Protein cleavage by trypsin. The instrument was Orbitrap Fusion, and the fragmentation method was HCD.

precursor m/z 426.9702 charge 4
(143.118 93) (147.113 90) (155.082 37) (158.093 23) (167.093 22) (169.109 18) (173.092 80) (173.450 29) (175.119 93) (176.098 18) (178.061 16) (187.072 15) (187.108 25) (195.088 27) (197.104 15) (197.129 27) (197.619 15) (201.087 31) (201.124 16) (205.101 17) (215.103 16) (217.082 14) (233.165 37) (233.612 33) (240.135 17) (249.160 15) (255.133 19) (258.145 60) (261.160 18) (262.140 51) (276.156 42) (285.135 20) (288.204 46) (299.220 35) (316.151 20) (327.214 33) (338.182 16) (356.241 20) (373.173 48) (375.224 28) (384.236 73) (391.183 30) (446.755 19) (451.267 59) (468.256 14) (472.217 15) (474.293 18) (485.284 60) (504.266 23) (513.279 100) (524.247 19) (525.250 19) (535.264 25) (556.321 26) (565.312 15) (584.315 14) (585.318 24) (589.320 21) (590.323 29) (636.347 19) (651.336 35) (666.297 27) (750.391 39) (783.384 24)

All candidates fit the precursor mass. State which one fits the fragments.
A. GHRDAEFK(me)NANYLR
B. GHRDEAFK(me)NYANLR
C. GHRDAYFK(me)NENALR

Choose A, GHRDAEFK(me)NANYLR. Matched b and y ions per candidate: 13 for A, 11 for B and 6 for C.

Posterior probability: 90%
Ions assigned: {"175.119": "y1", "451.267": "y3", "288.204": "y2", "750.391": "y6", "233.612": "b4²⁺", "666.297": "b6", "195.088": "b2", "535.264": "b9²⁺", "504.266": "y12³⁺", "158.093": "y1-NH3", "167.093": "a2", "446.755": "y7²⁺", "636.347": "y5", "176.098": "b3²⁺", "472.217": "internal RDAE", "565.312": "y4"}